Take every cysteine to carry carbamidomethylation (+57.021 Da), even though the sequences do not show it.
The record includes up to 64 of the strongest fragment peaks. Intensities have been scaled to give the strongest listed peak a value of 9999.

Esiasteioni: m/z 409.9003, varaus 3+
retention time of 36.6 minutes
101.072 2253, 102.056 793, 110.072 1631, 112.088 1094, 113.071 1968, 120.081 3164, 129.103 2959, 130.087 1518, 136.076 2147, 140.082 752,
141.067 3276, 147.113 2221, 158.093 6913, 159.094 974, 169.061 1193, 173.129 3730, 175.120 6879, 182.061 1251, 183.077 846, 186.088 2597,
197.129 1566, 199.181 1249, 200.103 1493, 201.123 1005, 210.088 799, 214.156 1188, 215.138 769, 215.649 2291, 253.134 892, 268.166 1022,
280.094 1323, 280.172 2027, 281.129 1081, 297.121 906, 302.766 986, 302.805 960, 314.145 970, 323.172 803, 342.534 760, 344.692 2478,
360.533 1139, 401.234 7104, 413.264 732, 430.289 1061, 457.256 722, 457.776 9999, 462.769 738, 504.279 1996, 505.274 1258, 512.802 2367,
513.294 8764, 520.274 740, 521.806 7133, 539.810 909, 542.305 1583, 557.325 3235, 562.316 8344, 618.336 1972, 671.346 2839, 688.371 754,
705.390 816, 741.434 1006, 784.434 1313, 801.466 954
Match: NAQLLEEVRR - 99%
Modified residues: none
Chemical formula: C51H90N18O17
Calculated monoisotopic mass: 1226.6731 Da
Matched intensity: 58%
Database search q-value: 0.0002
Interpreted peaks:
| m/z | ion |
|---|---|
| 101.072 | Q immonium |
| 102.056 | E immonium |
| 112.088 | R-NH3 immonium |
| 158.093 | a2 |
| 159.094 | a2 13C |
| 169.061 | b2-NH3 |
| 175.120 | y1 |
| 186.088 | b2 |
| 200.103 | internal-AQ |
| 215.649 | y3++ |
| 280.172 | y4++ |
| 297.121 | b3-NH3 |
| 314.145 | b3 |
| 344.692 | y5++ |
| 401.234 | y6++ |
| 413.264 | y3-NH3 |
| 430.289 | y3 |
| 457.776 | y7++ |
| 512.802 | y8-H2O++ |
| 513.294 | y8-NH3++ |
| 521.806 | y8++ |
| 542.305 | y4-NH3 |
| 557.325 | y9++ |
| 671.346 | y5-NH3 |
| 688.371 | y5 |
| 784.434 | y6-NH3 |
| 801.466 | y6 |

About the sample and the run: Species listed for the study: Mus musculus and Rattus norvegicus. Protease for the digest: trypsin. The data were collected using HCD fragmentation.